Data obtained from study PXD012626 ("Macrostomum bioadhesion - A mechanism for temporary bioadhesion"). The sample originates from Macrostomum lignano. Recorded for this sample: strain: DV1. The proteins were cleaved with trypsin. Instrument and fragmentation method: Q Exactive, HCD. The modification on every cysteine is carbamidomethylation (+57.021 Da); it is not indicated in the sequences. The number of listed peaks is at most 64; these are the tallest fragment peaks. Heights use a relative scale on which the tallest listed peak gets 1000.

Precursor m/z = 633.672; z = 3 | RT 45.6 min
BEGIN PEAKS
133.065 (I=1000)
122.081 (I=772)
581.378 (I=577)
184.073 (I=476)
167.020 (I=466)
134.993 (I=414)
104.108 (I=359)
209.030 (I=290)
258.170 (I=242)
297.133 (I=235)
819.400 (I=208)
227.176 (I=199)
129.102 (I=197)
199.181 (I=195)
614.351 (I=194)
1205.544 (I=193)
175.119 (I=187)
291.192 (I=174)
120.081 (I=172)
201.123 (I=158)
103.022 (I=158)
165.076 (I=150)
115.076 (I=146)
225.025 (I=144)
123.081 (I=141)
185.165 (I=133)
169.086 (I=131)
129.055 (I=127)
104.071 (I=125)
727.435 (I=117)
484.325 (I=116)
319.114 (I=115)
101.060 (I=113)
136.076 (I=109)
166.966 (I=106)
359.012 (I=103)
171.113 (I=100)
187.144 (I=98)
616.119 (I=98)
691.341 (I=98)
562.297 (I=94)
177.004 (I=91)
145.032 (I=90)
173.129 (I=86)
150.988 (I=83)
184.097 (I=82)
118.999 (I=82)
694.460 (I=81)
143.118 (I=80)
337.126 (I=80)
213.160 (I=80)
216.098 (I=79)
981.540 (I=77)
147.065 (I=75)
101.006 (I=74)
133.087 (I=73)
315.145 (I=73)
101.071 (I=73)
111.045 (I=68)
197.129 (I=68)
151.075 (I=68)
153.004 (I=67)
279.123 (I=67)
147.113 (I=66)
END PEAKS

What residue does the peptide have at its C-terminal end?
R, that is, arginine.

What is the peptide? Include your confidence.
RYLEEQVGDDIPPVLR
Conf.: 99%

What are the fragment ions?
mz,ion
101.071,Imm-Q
136.076,Imm-Y
175.119,y1
291.192,y5^2+
484.325,y4
562.297,b4
581.378,y5
691.341,b5
694.460,y6
819.400,b6
981.540,y9
1205.544,b10

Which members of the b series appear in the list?
b4, b5, b6 and b10.

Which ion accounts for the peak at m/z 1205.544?
The annotation at m/z 1205.544 is b10, which stands for the first 10 residues (RYLEEQVGDD), charge 1+.